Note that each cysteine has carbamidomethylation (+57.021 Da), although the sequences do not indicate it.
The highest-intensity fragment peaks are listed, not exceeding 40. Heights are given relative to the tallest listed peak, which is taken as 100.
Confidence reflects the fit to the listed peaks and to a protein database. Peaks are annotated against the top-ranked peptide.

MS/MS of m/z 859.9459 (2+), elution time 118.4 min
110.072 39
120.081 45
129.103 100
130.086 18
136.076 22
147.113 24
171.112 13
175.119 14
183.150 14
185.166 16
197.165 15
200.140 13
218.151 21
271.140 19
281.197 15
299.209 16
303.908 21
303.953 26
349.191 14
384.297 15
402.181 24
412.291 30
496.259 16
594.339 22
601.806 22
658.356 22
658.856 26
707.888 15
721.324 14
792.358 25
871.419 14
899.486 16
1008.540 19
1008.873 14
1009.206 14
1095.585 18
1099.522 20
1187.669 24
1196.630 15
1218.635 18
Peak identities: y1 (147.113); y10 (1218.635); b2 (271.140); b3 (402.181); y1-NH3 (130.086); a1 (129.103)
Plausible peptides:
1. [Carbamyl]-LNMVEACLLDKLEK, 35%
Measured neutral mass: 1717.877 Da

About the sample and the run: The analysed material came from Mus musculus. Experimental condition: genotype: wild type; health: healthy. The proteins underwent trypsin digestion. The mass spectrometer used was Q Exactive HF-X, with HCD as the fragmentation method.